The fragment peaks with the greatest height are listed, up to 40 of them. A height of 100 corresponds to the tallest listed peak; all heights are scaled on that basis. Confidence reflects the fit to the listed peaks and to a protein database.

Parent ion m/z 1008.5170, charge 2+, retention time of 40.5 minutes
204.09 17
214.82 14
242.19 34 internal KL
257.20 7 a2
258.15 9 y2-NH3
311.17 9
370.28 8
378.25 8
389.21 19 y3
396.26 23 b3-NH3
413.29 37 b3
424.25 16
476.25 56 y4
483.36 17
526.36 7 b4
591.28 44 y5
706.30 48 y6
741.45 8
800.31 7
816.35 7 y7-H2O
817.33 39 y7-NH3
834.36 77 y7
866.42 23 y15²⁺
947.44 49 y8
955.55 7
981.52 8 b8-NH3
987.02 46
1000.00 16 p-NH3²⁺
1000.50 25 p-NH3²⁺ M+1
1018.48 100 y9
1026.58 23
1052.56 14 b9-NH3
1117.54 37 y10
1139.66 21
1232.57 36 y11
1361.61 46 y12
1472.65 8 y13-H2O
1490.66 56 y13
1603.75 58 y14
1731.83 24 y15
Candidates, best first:
1) IK(carb)KLEEDVAIQDDSNQK, 65%
2) IKK(carb)LEEDVAIQDDSNQK, 20%
The doubt is over which residue is modified.
Measured neutral mass: 2015.019 Da

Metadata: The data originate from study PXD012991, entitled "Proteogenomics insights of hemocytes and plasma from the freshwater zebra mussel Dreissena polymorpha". Sampled organism(s): Dreissena polymorpha. Enzyme: trypsin. Instrument of acquisition: Q Exactive.